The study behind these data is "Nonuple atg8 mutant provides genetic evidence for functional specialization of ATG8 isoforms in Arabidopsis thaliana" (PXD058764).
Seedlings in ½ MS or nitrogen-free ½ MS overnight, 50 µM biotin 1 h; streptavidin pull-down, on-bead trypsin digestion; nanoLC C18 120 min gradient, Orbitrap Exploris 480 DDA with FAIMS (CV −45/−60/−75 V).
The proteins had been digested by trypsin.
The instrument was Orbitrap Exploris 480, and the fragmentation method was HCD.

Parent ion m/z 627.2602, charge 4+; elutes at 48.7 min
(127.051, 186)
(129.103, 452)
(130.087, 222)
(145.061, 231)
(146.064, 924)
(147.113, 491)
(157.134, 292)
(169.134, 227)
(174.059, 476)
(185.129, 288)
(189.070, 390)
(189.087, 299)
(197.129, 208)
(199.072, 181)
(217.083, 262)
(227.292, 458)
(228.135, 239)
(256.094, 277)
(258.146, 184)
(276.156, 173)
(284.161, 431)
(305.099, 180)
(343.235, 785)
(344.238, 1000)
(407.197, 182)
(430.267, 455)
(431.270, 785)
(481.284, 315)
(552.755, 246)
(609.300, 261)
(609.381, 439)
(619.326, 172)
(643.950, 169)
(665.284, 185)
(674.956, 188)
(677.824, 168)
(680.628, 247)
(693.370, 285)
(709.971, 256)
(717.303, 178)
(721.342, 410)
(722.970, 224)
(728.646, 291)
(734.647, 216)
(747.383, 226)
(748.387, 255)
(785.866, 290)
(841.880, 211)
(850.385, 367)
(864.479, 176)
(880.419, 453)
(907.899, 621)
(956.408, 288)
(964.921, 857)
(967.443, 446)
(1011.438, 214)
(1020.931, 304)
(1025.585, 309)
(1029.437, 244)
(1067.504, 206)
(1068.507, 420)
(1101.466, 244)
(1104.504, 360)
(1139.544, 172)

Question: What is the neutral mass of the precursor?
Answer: The calculation (m/z − 1.00728) × 4 returns 2505.012 Da.

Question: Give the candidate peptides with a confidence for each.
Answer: (ac)-MMGSENDEESHLHSSKEEMEK (99%)

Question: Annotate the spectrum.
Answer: {"146.064": "a_1", "964.921": "y_16^2+", "907.899": "y_15^2+", "147.113": "y_1", "174.059": "b_1", "129.103": "y_1-H2O", "967.443": "y_8", "721.342": "y_12^2+", "189.070": "MG internal", "850.385": "y_14^2+", "1104.504": "y_9", "1020.931": "y_17-NH3^2+", "189.087": "SE-CO internal", "785.866": "y_13^2+", "956.408": "y_16-NH3^2+", "217.083": "SE internal", "609.300": "y_10^2+", "552.755": "y_9^2+", "1029.437": "y_17^2+", "1101.466": "y_19^2+", "145.061": "GS internal", "130.087": "y_1-NH3", "734.647": "y_19^3+", "841.880": "y_14-NH3^2+", "127.051": "GS-H2O internal", "665.284": "y_5", "258.146": "y_2-H2O", "407.197": "y_3", "199.072": "SE-H2O internal", "305.099": "b_2", "276.156": "y_2", "677.824": "y_11^2+"}